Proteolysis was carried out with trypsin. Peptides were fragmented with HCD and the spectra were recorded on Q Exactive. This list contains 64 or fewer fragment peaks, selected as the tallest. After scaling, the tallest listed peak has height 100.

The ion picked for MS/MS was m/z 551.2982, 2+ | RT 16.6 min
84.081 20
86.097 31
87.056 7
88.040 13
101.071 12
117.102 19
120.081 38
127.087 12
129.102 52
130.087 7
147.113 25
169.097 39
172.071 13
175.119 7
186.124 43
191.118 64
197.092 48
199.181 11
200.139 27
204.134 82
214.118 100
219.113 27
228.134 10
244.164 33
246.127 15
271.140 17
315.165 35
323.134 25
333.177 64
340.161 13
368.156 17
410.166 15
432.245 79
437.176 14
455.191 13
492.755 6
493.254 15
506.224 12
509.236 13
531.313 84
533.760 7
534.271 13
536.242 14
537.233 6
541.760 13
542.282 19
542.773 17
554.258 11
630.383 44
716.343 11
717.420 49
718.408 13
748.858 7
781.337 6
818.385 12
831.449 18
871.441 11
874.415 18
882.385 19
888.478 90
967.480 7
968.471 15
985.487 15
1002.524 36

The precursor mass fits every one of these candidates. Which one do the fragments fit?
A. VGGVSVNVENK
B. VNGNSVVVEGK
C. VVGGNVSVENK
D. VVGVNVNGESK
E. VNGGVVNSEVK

B
Matched fragment ions of the b and y series: 4 for A, 12 for B, 2 for C, 2 for D and 6 for E.

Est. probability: 99%
Interpreted peaks: 84.08 -> imm K-17; 87.06 -> imm N; 129.10 -> y1-18; 130.09 -> y1-17; 147.11 -> y1; 172.07 -> int. NG; 186.12 -> a2; 197.09 -> b2-17; 204.13 -> y2; 214.12 -> b2; 271.14 -> b3; 315.17 -> y3-18; 333.18 -> y3; 368.16 -> b4-17; 432.25 -> y4; 455.19 -> b5-17; 492.76 -> y10-18^2; 493.25 -> y10-17^2; 531.31 -> y5; 554.26 -> b6-17; 630.38 -> y6; 717.42 -> y7; 831.45 -> y8; 888.48 -> y9; 985.49 -> y10-17; 1002.52 -> y10